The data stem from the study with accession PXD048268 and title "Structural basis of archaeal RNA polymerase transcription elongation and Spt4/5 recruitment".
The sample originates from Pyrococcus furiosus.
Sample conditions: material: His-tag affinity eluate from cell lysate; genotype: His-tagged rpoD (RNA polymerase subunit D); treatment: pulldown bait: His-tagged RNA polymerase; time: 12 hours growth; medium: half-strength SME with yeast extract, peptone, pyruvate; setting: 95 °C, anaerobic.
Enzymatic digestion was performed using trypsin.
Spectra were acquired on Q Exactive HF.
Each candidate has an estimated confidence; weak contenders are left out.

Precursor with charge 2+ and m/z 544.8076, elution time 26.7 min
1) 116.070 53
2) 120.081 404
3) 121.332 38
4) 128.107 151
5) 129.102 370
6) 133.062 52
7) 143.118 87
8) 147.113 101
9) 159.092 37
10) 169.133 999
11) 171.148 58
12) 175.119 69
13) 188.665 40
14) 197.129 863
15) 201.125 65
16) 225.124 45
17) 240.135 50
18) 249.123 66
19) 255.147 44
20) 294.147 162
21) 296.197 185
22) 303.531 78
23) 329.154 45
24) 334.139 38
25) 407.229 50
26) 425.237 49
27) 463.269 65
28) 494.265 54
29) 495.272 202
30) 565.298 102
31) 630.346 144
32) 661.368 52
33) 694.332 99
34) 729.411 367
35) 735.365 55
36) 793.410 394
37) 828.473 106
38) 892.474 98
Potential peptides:
#1 VPVVEASLM[+15.9949]K (prob. 99%)
Chemical formula: C48H85N11O15S
Bonds covered: 9 of 9
Protein match: Translation initiation factor 6 (eif6, Q8U3S8)
Residues: 45-54
Taxon: Pyrococcus furiosus
Precursor neutral mass: 1087.601 Da
Fragment assignments: y1-H2O+ at 129.102, y1+ at 147.113, a2+ at 169.133, b2+ at 197.129, internal-SL at 201.125, y2+ at 294.147, b3+ at 296.197, y3+ at 407.229, internal-PVVE at 425.237, y9-CH4SO++ at 463.269, y4+ at 494.265, y9++ at 495.272, y5+ at 565.298, y6-CH4SO+ at 630.346, y6+ at 694.332, y7-CH4SO+ at 729.411, y7+ at 793.410, y8+ at 892.474